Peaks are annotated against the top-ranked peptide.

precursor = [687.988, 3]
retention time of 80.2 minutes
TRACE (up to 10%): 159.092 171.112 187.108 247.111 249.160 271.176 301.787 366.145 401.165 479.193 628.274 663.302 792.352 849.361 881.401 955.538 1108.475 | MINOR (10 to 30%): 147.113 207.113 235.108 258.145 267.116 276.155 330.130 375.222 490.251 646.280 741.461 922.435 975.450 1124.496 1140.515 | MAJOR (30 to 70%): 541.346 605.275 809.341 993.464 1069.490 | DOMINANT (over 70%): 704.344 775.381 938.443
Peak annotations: y1 = 147.113; y2 = 276.155; y3 = 375.222; y4 = 490.251; y5 = 605.275; y6 = 704.344; y7 = 775.381; y8 = 938.443; y9 = 1069.490; y10 = 1140.515; b5 = 646.280; b6 = 809.341; b7 = 922.435; b8 = 993.464; b9 = 1124.496; y2-H2O = 258.145; b5-H2O = 628.274; b8-H2O = 975.450; int AV = 171.112; int YA-CO = 207.113; int YA = 235.108; int VDD = 330.130; int AMY = 366.145; int AVDD = 401.165; int WEY = 479.193; Imm-W = 159.092
Proposed sequence: DSKWEYLAMYAVDDVEK
Match confidence: 0.99
Modified residues: none
Elemental formula: C93H136N20O31S
Bond coverage: 12 of 16
Protein: Uncharacterized protein (SMACR_08759, A0A8S8ZF92)
Taxon: Sordaria macrospora
Order not fixed by the main ion series: D1-E5

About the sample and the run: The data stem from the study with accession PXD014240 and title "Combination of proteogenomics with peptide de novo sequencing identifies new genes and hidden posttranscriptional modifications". organism=Sordaria macrospora. Experimental condition: strain: R19027 (wild type); genotype: wild type; genome: PRJNA391581; material: mycelium; time: 7 days; medium: BMM liquid medium; method: trypsin digestion, pH 8. The protease used was trypsin.